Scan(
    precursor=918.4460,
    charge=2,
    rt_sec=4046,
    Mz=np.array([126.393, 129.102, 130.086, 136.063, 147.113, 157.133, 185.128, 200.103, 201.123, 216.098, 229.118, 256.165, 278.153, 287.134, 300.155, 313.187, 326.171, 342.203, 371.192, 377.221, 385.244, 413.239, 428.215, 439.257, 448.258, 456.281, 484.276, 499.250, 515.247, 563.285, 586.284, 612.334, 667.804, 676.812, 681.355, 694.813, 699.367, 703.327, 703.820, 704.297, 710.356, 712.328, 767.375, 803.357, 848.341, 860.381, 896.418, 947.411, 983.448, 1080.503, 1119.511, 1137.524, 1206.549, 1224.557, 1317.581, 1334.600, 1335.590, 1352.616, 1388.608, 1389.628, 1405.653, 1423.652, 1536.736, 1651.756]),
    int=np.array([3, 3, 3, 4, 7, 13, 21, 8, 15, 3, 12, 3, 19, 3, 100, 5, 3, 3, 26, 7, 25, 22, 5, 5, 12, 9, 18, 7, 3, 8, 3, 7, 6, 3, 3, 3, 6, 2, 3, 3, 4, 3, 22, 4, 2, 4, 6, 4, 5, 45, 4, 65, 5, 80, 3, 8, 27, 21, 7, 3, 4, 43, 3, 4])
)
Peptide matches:
1. ALDIAQSGPSEGFDAVMK [confident]
Modified residues: none | Chemical formula: C79H126N20O28S | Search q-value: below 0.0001 | Neutral mass: 1834.877 Da
Peaks accounted for: y1-H2O (129.10) | y1-NH3 (130.09) | y1 (147.11) | a2 (157.13) | b2 (185.13) | internal AQ (200.10) | internal LD-CO (201.12) | internal QS (216.10) | internal LD (229.12) | y2 (278.15) | internal AQS (287.13) | b3 (300.16) | internal IAQ (313.19) | internal LDI (342.20) | y3 (377.22) | a4 (385.24) | b4 (413.24) | internal DIAQ (428.22) | y4 (448.26) | a5 (456.28) | b5 (484.28) | y5 (563.29) | b6 (612.33) | y13-H2O++ (667.80) | y13++ (676.81) | b7-H2O (681.36) | b7 (699.37) | y14-H2O++ (703.33) | y14-NH3++ (703.82) | y6 (710.36) | y14++ (712.33) | y7 (767.38) | y8 (896.42) | y9 (983.45) | y10 (1080.50) | y11-H2O (1119.51) | y11 (1137.52) | y12-H2O (1206.55) | y12 (1224.56) | y13-H2O (1334.60) | y13-NH3 (1335.59) | y13 (1352.62) | y14-H2O (1405.65) | y14 (1423.65) | y15 (1536.74) | y16 (1651.76)

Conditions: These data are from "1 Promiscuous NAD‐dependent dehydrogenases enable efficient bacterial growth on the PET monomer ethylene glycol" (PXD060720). The sample was sourced from Paracoccus denitrificans SD1. Experimental condition: material: cells. Enzyme used for proteolysis: trypsin. Fragment spectra were generated by HCD and measured on Orbitrap Exploris 480.